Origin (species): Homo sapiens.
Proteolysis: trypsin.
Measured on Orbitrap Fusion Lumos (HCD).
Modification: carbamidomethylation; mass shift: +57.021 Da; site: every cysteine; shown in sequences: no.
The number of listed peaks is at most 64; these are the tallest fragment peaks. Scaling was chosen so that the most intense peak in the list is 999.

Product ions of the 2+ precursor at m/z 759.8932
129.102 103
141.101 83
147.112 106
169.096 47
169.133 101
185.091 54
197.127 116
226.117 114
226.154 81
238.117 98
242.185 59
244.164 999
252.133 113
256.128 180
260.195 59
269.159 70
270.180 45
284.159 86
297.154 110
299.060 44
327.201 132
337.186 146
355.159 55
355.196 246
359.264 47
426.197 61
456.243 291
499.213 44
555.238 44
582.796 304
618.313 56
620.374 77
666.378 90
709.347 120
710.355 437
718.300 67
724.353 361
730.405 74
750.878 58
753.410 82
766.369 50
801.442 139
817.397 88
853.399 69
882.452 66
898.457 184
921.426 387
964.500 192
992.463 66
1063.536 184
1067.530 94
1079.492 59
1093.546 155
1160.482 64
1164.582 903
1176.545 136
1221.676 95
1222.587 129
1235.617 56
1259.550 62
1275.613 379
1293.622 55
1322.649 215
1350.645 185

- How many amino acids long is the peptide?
  15 residues long.

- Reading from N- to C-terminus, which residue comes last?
  K (lysine).

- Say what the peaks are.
  129.102 is y1-H2O+, 147.112 is y1+, 169.133 is a2+, 185.091 is internal-PS, 197.127 is b2+, 226.154 is y2-H2O+, 238.117 is internal-PSA-H2O, 244.164 is y2+, 256.128 is internal-PSA, 284.159 is b3+, 327.201 is a4+, 337.186 is b4-H2O+, 355.196 is b4+, 456.243 is y4+, 499.213 is internal-PGQES, 582.796 is y11++, 618.313 is y12++, 666.378 is y6+, 710.355 is y14++, 750.878 is parent-H2O++, 753.410 is y7+, 766.369 is b8+, 853.399 is b9+, 882.452 is y8+, 1063.536 is b11+, 1067.530 is y10+, 1164.582 is y11+, 1235.617 is y12+, 1275.613 is b13+, 1322.649 is y13+

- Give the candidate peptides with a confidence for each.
  VPSAPGQESPIPDPK
Conf.: confident
Further peaks fit a co-eluting peptide: APGAEEYAQQDVLK, charge 2, m/z 759.87; its peaks: 169.096 is b2+, 226.117 is b3+, 260.195 is y2+, 297.154 is b4+, 359.264 is y3+, 426.197 is b5+, 555.238 is b6+, 718.300 is b7+, 730.405 is y6+, 801.442 is y7+, 964.500 is y8+, 1093.546 is y9+, 1160.482 is b11+, 1222.587 is y10+, 1259.550 is b12+, 1293.622 is y11+, 1350.645 is y12+